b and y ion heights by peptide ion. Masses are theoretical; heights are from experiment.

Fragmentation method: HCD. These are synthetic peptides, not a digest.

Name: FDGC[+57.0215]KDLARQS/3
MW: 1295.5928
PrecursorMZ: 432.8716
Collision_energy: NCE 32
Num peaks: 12
263.103 130 b2
390.210 450 y3
409.230 130 y7^2
461.247 739 y4
480.155 20 b4
489.245 100 y8^2
517.756 320 y9^2
574.331 619 y5
689.358 999 y6
723.277 100 b6
817.453 370 y7
836.361 30 b7

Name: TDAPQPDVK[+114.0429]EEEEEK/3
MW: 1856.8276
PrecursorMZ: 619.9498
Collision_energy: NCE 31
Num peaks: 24
147.113 100 y1
217.082 999 b2
276.155 90 y2
288.119 240 b3
385.172 20 b4
405.198 60 y3
513.230 60 b5
517.735 110 y7^2
534.241 80 y4
567.270 80 y8^2
624.783 20 y9^2
663.283 130 y5
673.310 829 y10^2
725.310 20 b7
737.339 30 y11^2
785.865 599 y12^2
792.326 320 y6
821.384 360 y13^2
824.378 20 b8
878.897 20 y14^2
1034.464 130 y7
1133.532 60 y8
1248.559 30 y9
1345.612 450 y10

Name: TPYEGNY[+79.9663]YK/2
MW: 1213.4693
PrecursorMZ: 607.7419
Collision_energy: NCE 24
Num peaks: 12
147.113 60 y1
199.108 160 b2
362.171 100 b3
491.214 160 b4
508.692 340 y7^2
553.206 30 y3
557.218 999 y8^2
667.249 20 y4
724.270 430 y5
853.313 240 y6
1016.376 410 y7
1113.429 60 y8